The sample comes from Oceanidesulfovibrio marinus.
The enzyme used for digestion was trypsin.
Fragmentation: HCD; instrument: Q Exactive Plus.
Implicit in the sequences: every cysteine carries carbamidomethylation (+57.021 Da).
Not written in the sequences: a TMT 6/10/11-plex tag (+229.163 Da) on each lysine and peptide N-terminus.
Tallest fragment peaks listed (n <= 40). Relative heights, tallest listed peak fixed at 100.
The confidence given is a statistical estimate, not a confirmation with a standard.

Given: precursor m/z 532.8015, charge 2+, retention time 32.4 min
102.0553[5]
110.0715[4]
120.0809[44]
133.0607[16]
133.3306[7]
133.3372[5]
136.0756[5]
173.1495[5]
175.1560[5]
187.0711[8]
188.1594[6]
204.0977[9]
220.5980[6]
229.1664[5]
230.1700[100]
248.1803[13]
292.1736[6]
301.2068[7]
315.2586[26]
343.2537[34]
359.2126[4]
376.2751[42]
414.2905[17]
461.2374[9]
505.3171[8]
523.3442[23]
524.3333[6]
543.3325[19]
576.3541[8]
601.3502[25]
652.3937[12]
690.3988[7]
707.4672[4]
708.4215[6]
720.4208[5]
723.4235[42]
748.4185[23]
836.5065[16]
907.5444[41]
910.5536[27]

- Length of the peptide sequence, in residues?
  8 residues in total.

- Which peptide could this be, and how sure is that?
  AATQFLAN (0.98)

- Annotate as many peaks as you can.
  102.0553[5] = ?
110.0715[4] = ?
120.0809[44] = Imm-F
133.0607[16] = y1
133.3306[7] = ?
133.3372[5] = ?
136.0756[5] = ?
173.1495[5] = ?
175.1560[5] = ?
187.0711[8] = y2-NH3
188.1594[6] = ?
204.0977[9] = y2
220.5980[6] = ?
229.1664[5] = ?
230.1700[100] = intact tag
248.1803[13] = ?
292.1736[6] = ?
301.2068[7] = b1
315.2586[26] = ?
343.2537[34] = ?
359.2126[4] = ?
376.2751[42] = ?
414.2905[17] = ?
461.2374[9] = ?
505.3171[8] = ?
523.3442[23] = ?
524.3333[6] = ?
543.3325[19] = ?
576.3541[8] = ?
601.3502[25] = b4
652.3937[12] = ?
690.3988[7] = ?
707.4672[4] = ?
708.4215[6] = ?
720.4208[5] = a5
723.4235[42] = ?
748.4185[23] = b5
836.5065[16] = ?
907.5444[41] = ?
910.5536[27] = ?

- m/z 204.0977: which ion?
  The peak at m/z 204.0977 belongs to y2, i.e. the last 2 residues (AN), charge 1+.

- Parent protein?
  Molybdate ABC transporter substrate-binding protein (modA, A0A6P1ZBT7), residues 151 to 158.

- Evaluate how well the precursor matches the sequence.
  m/z calculated: 532.8005. Resulting error: +1.8 ppm.

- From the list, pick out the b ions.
  b1, b4 and b5.